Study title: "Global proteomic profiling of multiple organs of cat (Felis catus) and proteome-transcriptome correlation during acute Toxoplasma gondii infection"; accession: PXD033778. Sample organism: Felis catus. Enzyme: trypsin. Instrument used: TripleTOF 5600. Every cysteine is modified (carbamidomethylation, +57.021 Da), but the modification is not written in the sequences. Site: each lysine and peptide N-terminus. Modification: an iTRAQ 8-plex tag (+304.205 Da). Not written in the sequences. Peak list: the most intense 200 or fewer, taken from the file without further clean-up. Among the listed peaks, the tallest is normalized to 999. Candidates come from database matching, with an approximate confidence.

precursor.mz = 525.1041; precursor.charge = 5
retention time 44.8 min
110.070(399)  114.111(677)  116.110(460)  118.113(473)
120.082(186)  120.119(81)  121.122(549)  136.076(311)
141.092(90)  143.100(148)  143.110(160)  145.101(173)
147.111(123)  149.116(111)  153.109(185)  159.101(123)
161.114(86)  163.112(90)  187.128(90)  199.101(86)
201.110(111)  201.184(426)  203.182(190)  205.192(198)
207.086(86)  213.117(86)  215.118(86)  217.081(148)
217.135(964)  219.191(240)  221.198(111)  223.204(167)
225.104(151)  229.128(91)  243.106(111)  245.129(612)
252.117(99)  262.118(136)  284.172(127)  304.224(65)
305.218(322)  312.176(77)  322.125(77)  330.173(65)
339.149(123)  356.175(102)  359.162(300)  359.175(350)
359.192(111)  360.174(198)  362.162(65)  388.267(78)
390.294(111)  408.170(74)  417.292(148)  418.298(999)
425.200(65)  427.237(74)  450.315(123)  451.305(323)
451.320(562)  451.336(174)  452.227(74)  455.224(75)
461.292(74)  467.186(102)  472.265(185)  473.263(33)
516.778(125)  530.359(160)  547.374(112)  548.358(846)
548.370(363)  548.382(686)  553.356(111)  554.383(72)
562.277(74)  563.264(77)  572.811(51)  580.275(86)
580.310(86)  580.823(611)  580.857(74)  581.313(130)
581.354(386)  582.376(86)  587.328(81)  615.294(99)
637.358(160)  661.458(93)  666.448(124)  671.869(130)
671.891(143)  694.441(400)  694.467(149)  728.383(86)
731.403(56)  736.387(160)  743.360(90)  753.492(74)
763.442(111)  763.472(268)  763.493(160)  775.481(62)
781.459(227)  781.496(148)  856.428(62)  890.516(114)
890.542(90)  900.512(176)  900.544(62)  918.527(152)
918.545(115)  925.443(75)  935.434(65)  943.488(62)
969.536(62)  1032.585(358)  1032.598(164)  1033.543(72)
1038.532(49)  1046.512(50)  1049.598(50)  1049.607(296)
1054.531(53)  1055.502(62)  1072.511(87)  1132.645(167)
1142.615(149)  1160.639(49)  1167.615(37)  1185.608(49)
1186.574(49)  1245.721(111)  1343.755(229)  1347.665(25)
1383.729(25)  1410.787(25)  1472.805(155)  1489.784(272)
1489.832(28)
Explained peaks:
110.070,imm. H
114.111,reporter ion
116.110,reporter ion
118.113,reporter ion
120.119,reporter ion
121.122,reporter ion
136.076,imm. Y
390.294,a1
418.298,b1
451.320,y1
452.227,int(LSHN)
530.359,y2-H2O
548.370,y2
553.356,a2
580.823,b7^2
581.354,b2
637.358,b8^2
661.458,y3
666.448,a3
671.869,b9-H2O^2
694.441,b3
736.387,b10-H2O^2
763.472,b4-H2O
890.542,a5
900.512,b5-H2O
918.527,b5
1032.585,b6
1132.645,a7
1142.615,b7-H2O
1160.639,b7
1489.784,b10
Leading candidate: LYLSHNQLSEIPFNLPK 0.99
Elemental formula: C108[13C]14H193N29[15N]2O32
Monoisotopic mass: 2620.4838 Da
Precursor mass error: +0.1 ppm
Share of listed intensity explained: 37%
Protein: Asporin (ASPN, A0ABI7X2L0)
Location: 147-163
Organism: Felis catus